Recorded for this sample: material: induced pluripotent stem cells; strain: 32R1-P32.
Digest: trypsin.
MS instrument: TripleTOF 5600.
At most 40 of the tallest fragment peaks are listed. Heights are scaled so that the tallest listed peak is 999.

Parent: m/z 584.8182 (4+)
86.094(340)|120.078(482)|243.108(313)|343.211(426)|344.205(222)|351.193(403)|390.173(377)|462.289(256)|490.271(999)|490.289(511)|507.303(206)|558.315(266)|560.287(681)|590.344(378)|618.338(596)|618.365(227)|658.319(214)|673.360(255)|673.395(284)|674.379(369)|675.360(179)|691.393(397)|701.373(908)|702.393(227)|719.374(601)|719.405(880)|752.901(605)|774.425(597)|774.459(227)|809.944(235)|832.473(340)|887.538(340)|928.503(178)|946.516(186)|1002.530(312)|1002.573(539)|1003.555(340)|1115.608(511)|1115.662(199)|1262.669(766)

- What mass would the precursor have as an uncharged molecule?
  Take the m/z, subtract 1.00728, multiply what remains by 4, and you get 2335.244 Da.

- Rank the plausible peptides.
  {"RSVFQTINQFLDLTLFTHR": "confident, 99%"}

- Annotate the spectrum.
  490.271,b4
701.373,b6-H2O
1262.669,y10
560.287,y4
752.901,y12(2+)
719.374,b6
774.425,y6
618.338,b5
1115.608,y9
343.211,b3
351.193,b6-H2O(2+)
691.393,a6
590.344,a5
86.094,immonium L/I
832.473,b7
243.108,internal NQ
1002.530,y8
558.315,y9(2+)
946.516,b8
928.503,b8-H2O

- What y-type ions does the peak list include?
  y4, y6, y8, y9, y10 and y12.

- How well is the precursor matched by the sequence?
  Calculation gives m/z 584.8182, hence an error of 0.0 ppm.

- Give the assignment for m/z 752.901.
  It is y12(2+) at m/z 752.901: the last 12 residues (NQFLDLTLFTHR), charge 2+.

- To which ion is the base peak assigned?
  m/z: 490.271 | Ion: b4 | Description: the first 4 residues (RSVF), charge 1+